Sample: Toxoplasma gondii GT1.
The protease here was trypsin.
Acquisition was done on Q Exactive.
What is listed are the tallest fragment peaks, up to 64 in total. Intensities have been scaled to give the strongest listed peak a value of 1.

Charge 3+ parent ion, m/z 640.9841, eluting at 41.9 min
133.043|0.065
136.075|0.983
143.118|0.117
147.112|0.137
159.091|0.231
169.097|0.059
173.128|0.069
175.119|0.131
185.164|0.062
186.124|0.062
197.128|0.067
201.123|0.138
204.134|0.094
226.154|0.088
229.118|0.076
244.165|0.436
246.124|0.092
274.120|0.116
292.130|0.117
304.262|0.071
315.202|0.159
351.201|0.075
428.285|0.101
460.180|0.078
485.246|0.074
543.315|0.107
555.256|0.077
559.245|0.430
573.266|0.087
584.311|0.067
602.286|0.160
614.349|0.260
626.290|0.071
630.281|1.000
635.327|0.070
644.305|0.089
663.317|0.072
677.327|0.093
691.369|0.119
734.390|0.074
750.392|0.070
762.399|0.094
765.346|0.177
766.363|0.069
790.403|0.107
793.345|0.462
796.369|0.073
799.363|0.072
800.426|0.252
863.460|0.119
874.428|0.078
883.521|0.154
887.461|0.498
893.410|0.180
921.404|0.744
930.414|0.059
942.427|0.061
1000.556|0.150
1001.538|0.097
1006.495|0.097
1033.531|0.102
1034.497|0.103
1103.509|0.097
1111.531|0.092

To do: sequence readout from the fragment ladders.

With a charge of 3+, the precursor at m/z 640.9841 amounts to 1919.930 Da as a neutral molecule.

y ladder, read from the C-terminal end, beginning with water plus a proton (19.018):
y1 147.112: +128.094 = K
y2 244.165: +97.053 = P
y3 315.202: +71.037 = A
y4 428.285: +113.083 = L/I
y5 543.315: +115.030 = D
y6 614.349: +71.034 = A
y7 800.426: +186.077 = W
y8 887.461: +87.035 = S
Mass difference, last y ion to MH+: 1033.48 = a stretch that the mass alone does not identify

b ions read from the N-terminal end; the starting point is a proton (1.007):
b ion 559.245: +558.238 = a stretch that the mass alone does not identify
b ion 630.281: +71.036 = A
b ion 793.345: +163.064 = Y
b ion 921.404: +128.059 = Q
b ion 1034.497: +113.093 = L/I

What the steps support is [558.238]AYQLSWADLAPK; they leave the rest open. I and L are not distinguished.

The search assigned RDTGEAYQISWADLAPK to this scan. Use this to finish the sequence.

The gap of 558.238 is RDTGE, calculated 558.240.
Calculated mass 1919.938 Da; observed 1919.930 Da.

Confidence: 99%
Peak labels: {"immonium Y": 136.075, "y1": 147.112, "immonium W": 159.091, "internal AP": 169.097, "internal IS-CO": 173.128, "internal IS": 201.123, "y2-H2O": 226.154, "internal DL": 229.118, "y2": 244.165, "internal SW-CO": 246.124, "internal SW": 274.120, "internal YQ": 292.130, "y3": 315.202, "y4": 428.285, "internal SWAD": 460.180, "y5": 543.315, "b5": 559.245, "a6": 602.286, "y6": 614.349, "b6": 630.281, "a7": 765.346, "b7": 793.345, "y7": 800.426, "y8": 887.461, "a8": 893.410, "b8": 921.404, "a9": 1006.495, "b9": 1034.497, "b10-H2O": 1103.509}